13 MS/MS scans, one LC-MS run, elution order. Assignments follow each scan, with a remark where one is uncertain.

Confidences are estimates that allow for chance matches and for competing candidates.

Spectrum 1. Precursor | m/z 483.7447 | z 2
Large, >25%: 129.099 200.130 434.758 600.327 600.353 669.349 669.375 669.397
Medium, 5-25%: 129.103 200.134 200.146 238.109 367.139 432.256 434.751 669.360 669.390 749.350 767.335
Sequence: AKS(+79.97)PASLGR, fairly high
Formula: C37H68N13O15P
Precursor mass error: +5.5 ppm
Intensity explained: 35%
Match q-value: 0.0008
Stretches of unproven order: A1-K2, P4-A5, S6-R9
Fragment assignments: 600.353 = y6, 669.375 = y7-H3PO4, 367.139 = b3, 432.256 = y4, 434.751 = p-H3PO4²⁺, 767.335 = y7

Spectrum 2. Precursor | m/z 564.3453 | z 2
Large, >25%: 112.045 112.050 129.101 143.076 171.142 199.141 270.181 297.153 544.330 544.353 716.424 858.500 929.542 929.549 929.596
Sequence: VVAAATAPATKK, fairly high
Formula: C50H90N14O15
Precursor mass error: +4.5 ppm
Intensity explained: 55%
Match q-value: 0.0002
Stretches of unproven order: T6-A7, P8-K12
Fragment assignments: 929.542 = y10, 544.353 = y5, 716.424 = y7, 129.101 = y1-H2O, 199.141 = b2, 270.181 = b3, 858.500 = y9

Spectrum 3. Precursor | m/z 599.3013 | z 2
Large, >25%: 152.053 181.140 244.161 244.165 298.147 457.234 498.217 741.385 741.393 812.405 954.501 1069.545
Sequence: KDAAAPEAAEPK, fairly high
Formula: C51H84N14O19
Precursor mass error: -13.1 ppm
Intensity explained: 57%
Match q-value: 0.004
Stretches of unproven order: K1-D2, P6-E10, P11-K12
Fragment assignments: 244.165 = y2, 498.217 = internal PEAAE, 457.234 = b5, 741.385 = y7, 812.405 = y8, 954.501 = y10

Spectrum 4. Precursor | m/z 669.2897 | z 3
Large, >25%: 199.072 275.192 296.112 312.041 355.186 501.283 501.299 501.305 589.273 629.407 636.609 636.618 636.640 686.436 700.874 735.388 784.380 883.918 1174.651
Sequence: AAS(+79.97)ES(+79.97)PEVSEETKPEKK, fairly high
Formula: C77H130N20O38P2
Precursor mass error: +7.1 ppm
Intensity explained: 43%
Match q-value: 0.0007
Stretches of unproven order: A1-E4, P6-E7, V8-T12, P14-K17
Fragment assignments: 636.640 = p-H3PO4³⁺, 501.305 = y4, 629.407 = y5, 700.874 = y12²⁺, 735.388 = y13-H3PO4²⁺, 784.380 = y13²⁺, 1174.651 = y10

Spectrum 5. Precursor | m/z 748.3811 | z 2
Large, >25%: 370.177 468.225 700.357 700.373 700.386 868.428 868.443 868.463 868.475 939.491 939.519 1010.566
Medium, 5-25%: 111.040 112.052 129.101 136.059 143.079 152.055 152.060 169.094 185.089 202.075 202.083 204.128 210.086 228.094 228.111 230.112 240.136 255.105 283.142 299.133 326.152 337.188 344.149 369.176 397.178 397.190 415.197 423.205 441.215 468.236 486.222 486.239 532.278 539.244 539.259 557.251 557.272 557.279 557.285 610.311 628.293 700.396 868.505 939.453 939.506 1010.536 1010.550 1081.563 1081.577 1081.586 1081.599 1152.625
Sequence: SGGAAAAAAPAPAAEAGGK, fairly high
Formula: C62H102N20O23
Precursor mass error: +3.3 ppm
Intensity explained: 31%
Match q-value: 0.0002
Stretches of unproven order: S1-G3, P10-A11, P12-A13, A14-K19
Fragment assignments: 868.443 = y10, 700.357 = y8, 939.491 = y11, 468.225 = b7-H2O, 486.239 = b7, 557.272 = b8, 1010.536 = y12, 240.136 = internal AAP, 255.105 = b4-H2O, 397.178 = b6-H2O, 202.083 = b3, 326.152 = b5-H2O, 337.188 = internal APAP, 369.176 = internal PAAE, 415.197 = b6, 532.278 = y6, 539.259 = b8-H2O, 628.293 = b9, 1081.563 = y13

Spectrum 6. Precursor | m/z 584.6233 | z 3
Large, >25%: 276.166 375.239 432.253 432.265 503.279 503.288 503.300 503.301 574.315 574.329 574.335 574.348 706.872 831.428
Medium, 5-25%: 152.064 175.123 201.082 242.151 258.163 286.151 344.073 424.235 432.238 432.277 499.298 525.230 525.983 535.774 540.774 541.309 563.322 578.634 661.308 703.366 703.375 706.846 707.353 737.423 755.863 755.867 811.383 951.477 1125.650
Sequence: LQTRPS(+79.97)ASGAEAAGVTR, low; else LQTRPSAS(+79.97)GAEAAGVTR, low
Fragment assignments for the leading candidate: 432.253 = y4, 574.329 = y6, 276.166 = y2, 375.239 = y3, 503.288 = y5, 706.872 = y15-H3PO4²⁺, 831.428 = y9, 242.151 = b2, 499.298 = b4, 540.774 = b11-H3PO4²⁺, 703.375 = y7, 755.863 = y15²⁺, 811.383 = y16-NH3²⁺

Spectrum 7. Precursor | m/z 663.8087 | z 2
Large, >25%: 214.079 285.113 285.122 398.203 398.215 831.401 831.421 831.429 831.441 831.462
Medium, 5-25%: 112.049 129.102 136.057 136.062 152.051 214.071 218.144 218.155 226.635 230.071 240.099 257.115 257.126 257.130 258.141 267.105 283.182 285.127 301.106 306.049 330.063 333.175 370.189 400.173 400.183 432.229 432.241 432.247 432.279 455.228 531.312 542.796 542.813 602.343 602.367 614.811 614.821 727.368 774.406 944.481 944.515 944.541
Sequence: SGS(+79.97)AIGGDAVVDAK, medium; else S(+79.97)GSAIGGDAVVDAK, very low
Fragment assignments for the leading candidate: 831.421 = y9, 285.122 = b4-H3PO4, 214.079 = b3-H3PO4, 398.203 = b5-H3PO4, 129.102 = y1-H2O, 432.247 = y4, 531.312 = y5, 774.406 = y8, 944.515 = y10, 333.175 = y3, 455.228 = b6-H3PO4, 542.796 = y12-H3PO4²⁺, 602.343 = y6, 614.811 = p-H3PO4²⁺

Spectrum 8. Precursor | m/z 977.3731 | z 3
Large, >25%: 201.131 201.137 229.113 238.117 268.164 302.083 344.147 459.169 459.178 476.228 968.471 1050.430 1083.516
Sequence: DLDDLDGM(+15.99)GPGGDFDDDGNNS(+79.97)QGS(+79.97)GKR, low
Fragment assignments: 344.147 = b3, 459.169 = b4

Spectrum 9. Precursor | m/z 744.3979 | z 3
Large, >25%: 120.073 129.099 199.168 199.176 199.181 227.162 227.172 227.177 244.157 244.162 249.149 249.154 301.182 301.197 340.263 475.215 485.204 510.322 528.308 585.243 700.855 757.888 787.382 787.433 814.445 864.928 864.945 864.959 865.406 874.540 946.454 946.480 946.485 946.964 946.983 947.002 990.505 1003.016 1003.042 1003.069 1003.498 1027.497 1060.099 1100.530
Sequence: LLLYTLNGGRDEVSGDQVGPK, fairly high
Formula: C97H159N27O33
Precursor mass error: +5.6 ppm
Intensity explained: 35%
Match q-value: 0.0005
Stretches of unproven order: T5-N7, G8-V13, S14-D16, Q17-V18, P20-K21
Fragment assignments: 199.181 = a2, 301.182 = y3, 340.263 = b3, 946.964 = y18²⁺ isotope, 1003.016 = y19²⁺, 227.177 = b2, 244.162 = y2, 528.308 = y5, 700.855 = y14²⁺, 757.888 = b14-NH3²⁺, 787.382 = y8, 864.928 = y17²⁺, 946.454 = y18²⁺

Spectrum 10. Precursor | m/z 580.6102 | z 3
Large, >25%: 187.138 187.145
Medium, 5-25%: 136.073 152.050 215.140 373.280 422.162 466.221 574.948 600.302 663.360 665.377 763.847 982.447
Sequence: TLSNPTGSS(+79.97)S(+79.97)FKLLK, very low; else TLS(+79.97)NPTGSSS(+79.97)FKLLK, very low; else TLS(+79.97)NPTGSS(+79.97)SFKLLK, very low; else TLS(+79.97)NPTGS(+79.97)SSFKLLK, very low
Fragment assignments for the leading candidate: 187.145 = y3²⁺, 215.140 = b2, 373.280 = y3, 982.447 = y7

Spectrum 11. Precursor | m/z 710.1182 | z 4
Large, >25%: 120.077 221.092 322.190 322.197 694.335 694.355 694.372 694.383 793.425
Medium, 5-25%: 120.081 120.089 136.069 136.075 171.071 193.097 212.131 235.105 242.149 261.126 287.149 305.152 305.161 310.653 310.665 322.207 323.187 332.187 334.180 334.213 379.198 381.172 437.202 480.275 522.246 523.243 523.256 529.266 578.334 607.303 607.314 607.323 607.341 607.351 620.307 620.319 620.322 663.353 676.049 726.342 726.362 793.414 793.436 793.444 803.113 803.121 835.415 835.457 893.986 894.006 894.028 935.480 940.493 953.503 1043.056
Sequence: YGLPPADRT(+79.97)PPRPGTQLFVSGIDFR, fairly high
Formula: C126H194N35O38P
Precursor mass error: +13.2 ppm
Intensity explained: 31%
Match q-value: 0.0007
Stretches of unproven order: Y1-G2, P4-T9, P10-L17, G21-D23, F24-R25
Fragment assignments: 322.190 = y2, 694.355 = y6, 221.092 = b2, 793.425 = y7, 120.081 = Imm-F, 136.075 = Imm-Y, 305.161 = y2-NH3, 835.415 = y22³⁺, 893.986 = y16²⁺, 940.493 = y8, 193.097 = a2, 334.180 = b3, 607.323 = y5

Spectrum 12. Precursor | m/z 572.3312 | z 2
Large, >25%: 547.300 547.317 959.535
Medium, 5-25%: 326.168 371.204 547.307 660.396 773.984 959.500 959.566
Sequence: ALADLLPFQR, fairly high
Formula: C53H86N14O14
Precursor mass error: +2.7 ppm
Intensity explained: 50%
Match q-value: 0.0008
Stretches of unproven order: A1-L2, A3-L5, P7-R10
Fragment assignments: 547.300 = y4, 959.535 = y8, 660.396 = y5

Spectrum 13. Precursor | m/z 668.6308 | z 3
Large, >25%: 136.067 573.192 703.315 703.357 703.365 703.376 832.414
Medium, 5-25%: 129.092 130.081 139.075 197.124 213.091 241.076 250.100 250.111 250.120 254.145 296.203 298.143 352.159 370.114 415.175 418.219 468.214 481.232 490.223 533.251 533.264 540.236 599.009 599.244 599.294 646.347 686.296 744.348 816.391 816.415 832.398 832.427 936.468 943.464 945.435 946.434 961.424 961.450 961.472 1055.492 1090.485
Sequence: NYGDLS(+79.97)ALEEEGLDAAEK, fairly high
Formula: C81H127N20O37P
Precursor mass error: +14.8 ppm
Intensity explained: 24%
Stretches of unproven order: N1-L8, D14-K18
Fragment assignments: 703.315 = b7-H3PO4, 703.365 = y7, 250.120 = a2, 481.232 = y9²⁺, 533.251 = y5, 646.347 = y6, 816.391 = b8-H3PO4, 832.398 = y8, 945.435 = b9-H3PO4, 946.434 = b9-H3PO4 isotope, 961.450 = y9, 1090.485 = y10

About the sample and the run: The sample was taken from Chlamydomonas reinhardtii. Phosphoproteomics of Chlamydomonas reinhardtii wild type and phototropin mutant cells to find kinases in the phototropin signaling pathway. Cells were dark acclimated and then exposed to blue light. Protease: trypsin. MS/MS acquired on TripleTOF 5600.